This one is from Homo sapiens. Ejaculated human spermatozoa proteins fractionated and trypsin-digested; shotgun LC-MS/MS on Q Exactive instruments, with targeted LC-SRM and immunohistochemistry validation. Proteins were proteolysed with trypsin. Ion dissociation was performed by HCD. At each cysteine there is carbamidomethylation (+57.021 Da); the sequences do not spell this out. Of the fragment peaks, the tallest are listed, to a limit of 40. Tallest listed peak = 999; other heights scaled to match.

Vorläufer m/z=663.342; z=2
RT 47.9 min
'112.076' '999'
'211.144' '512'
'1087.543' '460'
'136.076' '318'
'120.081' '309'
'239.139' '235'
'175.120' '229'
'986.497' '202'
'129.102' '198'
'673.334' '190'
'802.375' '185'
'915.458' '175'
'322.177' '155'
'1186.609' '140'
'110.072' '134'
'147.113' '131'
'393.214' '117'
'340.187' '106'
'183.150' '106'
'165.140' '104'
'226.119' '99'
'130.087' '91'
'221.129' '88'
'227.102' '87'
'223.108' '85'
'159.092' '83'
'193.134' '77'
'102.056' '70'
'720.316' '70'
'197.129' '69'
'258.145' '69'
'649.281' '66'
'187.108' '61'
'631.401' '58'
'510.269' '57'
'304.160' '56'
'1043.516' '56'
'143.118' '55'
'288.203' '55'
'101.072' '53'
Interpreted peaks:
- y1, 175.120
- y4, 510.269
- y5, 673.334
- y6, 802.375
- y7, 915.458
- y8, 986.497
- y9, 1087.543
- y10, 1186.609
- b2, 239.139
- b3, 340.187
- b2-H2O, 221.129
- b3-H2O, 322.177
- b4-H2O, 393.214
- a1, 112.076
- a2, 211.144
- E immonium, 102.056
- F immonium, 120.081
- Y immonium, 136.076
ID: [Acetyl]-PVTALEYTFSR
P(correct): 0.99
Also possible: none found
Calculated mass: 1324.6663 Da
Intensity explained: 71%
Cleavages seen: 8 of 10
Protein: Sodium/potassium-transporting ATPase subunit beta-3 (ATP1B3, P54709)
Protein's organism: Homo sapiens
Order taken from the database: T8-S10